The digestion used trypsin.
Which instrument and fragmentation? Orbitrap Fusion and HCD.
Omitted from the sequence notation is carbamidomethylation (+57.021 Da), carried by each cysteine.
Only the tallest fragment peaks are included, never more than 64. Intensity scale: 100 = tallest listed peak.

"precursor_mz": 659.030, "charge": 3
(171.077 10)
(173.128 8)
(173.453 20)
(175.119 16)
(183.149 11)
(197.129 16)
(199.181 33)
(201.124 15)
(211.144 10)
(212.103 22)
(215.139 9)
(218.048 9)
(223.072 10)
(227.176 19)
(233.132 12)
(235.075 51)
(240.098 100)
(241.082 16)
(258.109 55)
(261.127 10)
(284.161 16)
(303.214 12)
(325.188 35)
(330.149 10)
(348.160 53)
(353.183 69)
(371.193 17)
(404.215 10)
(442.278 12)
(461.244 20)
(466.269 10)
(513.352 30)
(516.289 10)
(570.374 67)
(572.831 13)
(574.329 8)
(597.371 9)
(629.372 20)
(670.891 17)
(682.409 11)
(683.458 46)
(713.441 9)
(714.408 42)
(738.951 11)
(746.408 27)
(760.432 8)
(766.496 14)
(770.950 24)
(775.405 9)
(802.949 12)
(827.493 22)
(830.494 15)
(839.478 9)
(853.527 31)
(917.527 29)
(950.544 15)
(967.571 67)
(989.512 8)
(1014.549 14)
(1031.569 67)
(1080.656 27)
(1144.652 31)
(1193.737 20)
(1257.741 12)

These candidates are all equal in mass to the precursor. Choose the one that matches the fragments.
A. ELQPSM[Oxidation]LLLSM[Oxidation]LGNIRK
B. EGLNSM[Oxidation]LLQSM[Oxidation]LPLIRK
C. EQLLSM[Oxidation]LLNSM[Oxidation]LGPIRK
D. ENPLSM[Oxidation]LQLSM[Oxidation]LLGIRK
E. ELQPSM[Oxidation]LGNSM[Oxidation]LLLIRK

C.

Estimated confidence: secure
Labelled peaks:
303.214,y2
513.352,y4
570.374,y5
683.458,y6
830.494,y7
917.527,y8
1031.569,y9
516.289,y9^2
1144.652,y10
572.831,y10^2
1257.741,y11
629.372,y11^2
746.408,y13^2
802.949,y14^2
258.109,b2
371.193,b3
766.496,y7-CH4SO
853.527,y8-CH4SO
967.571,y9-CH4SO
1014.549,y9-NH3
1080.656,y10-CH4SO
1193.737,y11-CH4SO
597.371,y11-CH4SO^2
714.408,y13-CH4SO^2
770.950,y14-CH4SO^2
240.098,b2-H2O
241.082,b2-NH3
353.183,b3-H2O
466.269,b4-H2O
173.128,internal-LS-CO
183.149,internal-PI-CO
199.181,internal-LL-CO
201.124,internal-LS
211.144,internal-PI
227.176,internal-LL
233.132,internal-M[Oxidation]L-CO
235.075,internal-SM[Oxidation]
261.127,internal-M[Oxidation]L
330.149,internal-LSM[Oxidation]-H2O
348.160,internal-LSM[Oxidation]
461.244,internal-LLSM[Oxidation]